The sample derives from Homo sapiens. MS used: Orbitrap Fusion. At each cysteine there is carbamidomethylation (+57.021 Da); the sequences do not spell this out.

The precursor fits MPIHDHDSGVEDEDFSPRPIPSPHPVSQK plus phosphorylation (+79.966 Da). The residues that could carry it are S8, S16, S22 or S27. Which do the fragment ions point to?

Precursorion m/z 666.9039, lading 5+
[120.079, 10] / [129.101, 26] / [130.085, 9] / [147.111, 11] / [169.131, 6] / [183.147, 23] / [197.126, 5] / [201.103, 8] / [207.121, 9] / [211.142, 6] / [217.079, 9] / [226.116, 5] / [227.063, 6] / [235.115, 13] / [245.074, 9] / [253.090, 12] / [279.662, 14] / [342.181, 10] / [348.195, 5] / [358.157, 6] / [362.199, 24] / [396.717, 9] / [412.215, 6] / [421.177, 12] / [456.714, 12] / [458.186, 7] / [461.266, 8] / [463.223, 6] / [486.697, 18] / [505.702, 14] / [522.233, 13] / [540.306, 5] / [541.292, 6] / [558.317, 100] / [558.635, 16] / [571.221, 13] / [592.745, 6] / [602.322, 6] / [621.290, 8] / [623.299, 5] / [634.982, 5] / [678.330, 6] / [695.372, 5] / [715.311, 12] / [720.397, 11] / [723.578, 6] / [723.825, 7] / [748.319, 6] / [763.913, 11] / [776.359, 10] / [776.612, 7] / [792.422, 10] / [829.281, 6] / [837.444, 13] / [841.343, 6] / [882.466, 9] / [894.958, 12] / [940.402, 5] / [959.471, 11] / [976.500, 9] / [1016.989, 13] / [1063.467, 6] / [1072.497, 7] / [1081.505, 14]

S8 bears the modification, and the peptide is MPIHDHDS(+79.97)GVEDEDFSPRPIPSPHPVSQK. Evidence: y15+++ at 558.635, y18++ at 1016.989 and y19++ at 1081.505. Fits S8. Does not fit S16. The signal assigned to y15+++ at 558.635, y15++ at 837.444 and y18++ at 1016.989 is compatible with S8 and not with S22. Modification at S8 explains y3 at 362.199, y5 at 558.317 and y15+++ at 558.635; modification at S27 does not.

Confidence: very high
Peaks accounted for: 120.08 imm. F, 129.10 y1-H2O, 130.09 y1-NH3, 147.11 y1, 169.13 PV-CO internal, 183.15 PI-CO internal, 197.13 PV internal, 201.10 a2, 207.12 PH-CO internal, 211.14 PI internal, 217.08 ED-CO internal, 227.06 ED-H2O internal, 235.12 PH internal, 245.07 ED internal, 253.09 HD internal, 279.66 y5++, 342.18 b3, 348.20 y6++, 362.20 y3, 396.72 y7++, 412.22 PVSQ internal, 458.19 b8-H3PO4++, 461.27 y4, 463.22 PIHD internal, 486.70 b9-H3PO4++, 540.31 y5-H2O, 541.29 y5-NH3, 558.32 y5, 558.64 y15+++, 678.33 y18+++, 695.37 y6, 715.31 PIHDHD internal, 720.40 y13++, 763.91 y14++, 792.42 y7, 829.28 b14++, 837.44 y15++, 894.96 y16++, 959.47 y17++, 976.50 y9, 1016.99 y18++, 1072.50 y19-H2O++, 1081.51 y19++